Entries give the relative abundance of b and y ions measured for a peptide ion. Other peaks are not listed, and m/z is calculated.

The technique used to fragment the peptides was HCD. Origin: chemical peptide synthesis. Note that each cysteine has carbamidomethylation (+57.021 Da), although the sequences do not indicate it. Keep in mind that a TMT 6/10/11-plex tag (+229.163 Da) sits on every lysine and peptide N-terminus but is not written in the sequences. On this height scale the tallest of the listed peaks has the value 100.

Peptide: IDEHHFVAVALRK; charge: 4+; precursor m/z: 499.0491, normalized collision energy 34
mz 343.254 abund 3 <b1>
mz 362.695 abund 5 <b4^2>
mz 376.276 abund 5 <y1>
mz 408.287 abund 2 <y5^2>
mz 423.938 abund 55 <y9^3>
mz 431.224 abund 20 <b5^2>
mz 443.805 abund 14 <y6^2>
mz 458.281 abund 29 <b2>
mz 469.624 abund 11 <y10^3>
mz 493.340 abund 57 <y7^2>
mz 504.759 abund 9 <b6^2>
mz 512.638 abund 7 <y11^3>
mz 550.981 abund 2 <y12^3>
mz 554.293 abund 4 <b7^2>
mz 566.874 abund 100 <y8^2>
mz 587.324 abund 25 <b3>
mz 589.811 abund 5 <b8^2>
mz 635.403 abund 21 <y9^2>
mz 639.346 abund 1 <b9^2>
mz 724.383 abund 31 <b4>

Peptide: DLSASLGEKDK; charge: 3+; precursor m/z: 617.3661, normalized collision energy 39
mz 345.197 abund 90 <b1>
mz 376.276 abund 100 <y1>
mz 424.784 abund 25 <y3^2>
mz 458.281 abund 26 <b2>
mz 489.305 abund 8 <y4^2>
mz 491.303 abund 22 <y2>
mz 517.816 abund 22 <y5^2>
mz 545.313 abund 31 <b3>
mz 574.358 abund 13 <y6^2>
mz 616.350 abund 25 <b4>
mz 617.874 abund 28 <y7^2>
mz 653.393 abund 14 <y8^2>
mz 680.398 abund 9 <b9^2>
mz 696.909 abund 25 <y9^2>
mz 703.382 abund 29 <b5>
mz 737.911 abund 41 <b10^2>
mz 753.451 abund 25 <y10^2>
mz 816.466 abund 8 <b6>
mz 873.488 abund 7 <b7>
mz 1002.531 abund 9 <b8>
mz 1034.625 abund 14 <y5>
mz 1147.709 abund 5 <y6>
mz 1234.741 abund 5 <y7>

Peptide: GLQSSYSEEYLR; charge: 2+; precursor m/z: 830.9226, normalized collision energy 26
mz 175.119 abund 88 <y1>
mz 287.192 abund 32 <b1>
mz 288.203 abund 18 <y2>
mz 400.276 abund 44 <b2>
mz 451.266 abund 64 <y3>
mz 528.334 abund 46 <b3>
mz 580.309 abund 60 <y4>
mz 615.366 abund 20 <b4>
mz 702.398 abund 18 <b5>
mz 796.384 abund 24 <y6>
mz 865.462 abund 36 <b6>
mz 952.494 abund 16 <b7>
mz 1046.479 abund 18 <y8>
mz 1081.536 abund 66 <b8>
mz 1133.511 abund 40 <y9>
mz 1210.579 abund 100 <b9>
mz 1261.570 abund 36 <y10>
mz 1373.642 abund 48 <b10>
mz 1374.654 abund 30 <y11>
mz 1486.726 abund 52 <b11>

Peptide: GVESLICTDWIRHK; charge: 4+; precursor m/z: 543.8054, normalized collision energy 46
mz 257.171 abund 3 <y2^2>
mz 287.192 abund 13 <b1>
mz 335.222 abund 2 <y3^2>
mz 376.276 abund 21 <y1>
mz 386.260 abund 26 <b2>
mz 391.764 abund 2 <y4^2>
mz 484.803 abund 27 <y5^2>
mz 513.335 abund 22 <y2>
mz 515.303 abund 64 <b3>
mz 542.317 abund 6 <y6^2>
mz 592.841 abund 12 <y7^2>
mz 602.335 abund 100 <b4>
mz 672.856 abund 26 <y8^2>
mz 715.419 abund 29 <b5>
mz 729.398 abund 6 <y9^2>
mz 782.520 abund 2 <y4>
mz 828.503 abund 2 <b6>
mz 968.599 abund 2 <y5>
mz 1083.626 abund 1 <y6>

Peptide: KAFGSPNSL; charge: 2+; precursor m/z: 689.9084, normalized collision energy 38
mz 132.102 abund 5 <y1>
mz 219.134 abund 13 <y2>
mz 333.177 abund 6 <y3>
mz 430.230 abund 35 <y4>
mz 431.781 abund 31 <b4^2>
mz 475.297 abund 97 <b5^2>
mz 517.262 abund 3 <y5>
mz 523.824 abund 5 <b6^2>
mz 580.845 abund 100 <b7^2>
mz 587.428 abund 19 <b1>
mz 624.361 abund 36 <b8^2>
mz 658.465 abund 10 <b2>
mz 805.534 abund 9 <b3>
mz 862.555 abund 13 <b4>
mz 949.587 abund 27 <b5>
mz 1160.683 abund 4 <b7>

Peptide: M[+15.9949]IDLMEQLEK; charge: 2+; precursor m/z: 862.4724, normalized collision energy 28
mz 376.276 abund 100 <y1>
mz 377.206 abund 33 <b1>
mz 505.318 abund 33 <y2>
mz 605.317 abund 67 <b3>
mz 746.461 abund 33 <y4>
mz 875.504 abund 33 <y5>
mz 1119.628 abund 67 <y7>

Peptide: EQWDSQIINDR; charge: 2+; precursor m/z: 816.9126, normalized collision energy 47
mz 175.119 abund 100 <y1>
mz 290.146 abund 12 <y2>
mz 359.213 abund 66 <b1>
mz 404.189 abund 10 <y3>
mz 487.271 abund 58 <b2>
mz 517.273 abund 5 <y4>
mz 630.357 abund 3 <y5>
mz 673.351 abund 11 <b3>
mz 758.416 abund 2 <y6>
mz 788.378 abund 42 <b4>
mz 845.448 abund 15 <y7>
mz 875.410 abund 12 <b5>
mz 1003.468 abund 7 <b6>

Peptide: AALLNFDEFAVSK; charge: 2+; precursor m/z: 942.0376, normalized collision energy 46
mz 301.207 abund 71 <b1>
mz 372.244 abund 100 <b2>
mz 376.276 abund 13 <y1>
mz 463.308 abund 19 <y2>
mz 485.328 abund 53 <b3>
mz 562.376 abund 6 <y3>
mz 598.413 abund 15 <b4>
mz 633.413 abund 4 <y4>
mz 712.456 abund 11 <b5>
mz 780.482 abund 2 <y5>
mz 859.524 abund 1 <b6>
mz 974.551 abund 6 <b7>
mz 1103.593 abund 3 <b8>

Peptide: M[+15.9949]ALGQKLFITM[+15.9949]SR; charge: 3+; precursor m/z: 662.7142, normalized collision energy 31
mz 608.878 abund 100 <b7^2>
mz 618.348 abund 50 <b4>
mz 682.412 abund 50 <b8^2>
mz 738.954 abund 50 <b9^2>
mz 805.469 abund 50 <y12^2>